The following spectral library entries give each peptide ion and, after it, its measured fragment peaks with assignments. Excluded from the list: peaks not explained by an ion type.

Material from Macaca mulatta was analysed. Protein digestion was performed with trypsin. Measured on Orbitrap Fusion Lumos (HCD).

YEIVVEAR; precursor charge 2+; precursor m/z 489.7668
<peaks>
102.055  4 <imm. E>
136.076  66 <imm. Y>
175.119  8 <y1+>
185.164  7 <IV-CO internal>
213.161  4 <IV internal>
243.134  3 <EI internal>
246.156  23 <y2+>
265.119  66 <a2+>
293.114  69 <b2+>
375.199  10 <y3+>
406.198  11 <b3+>
457.245  3 <y4-NH3+>
474.268  41 <y4+>
573.336  65 <y5+>
686.420  100 <y6+>
797.448  5 <y7-H2O+>
815.463  25 <y7+>
</peaks>
Estimated confidence: 99%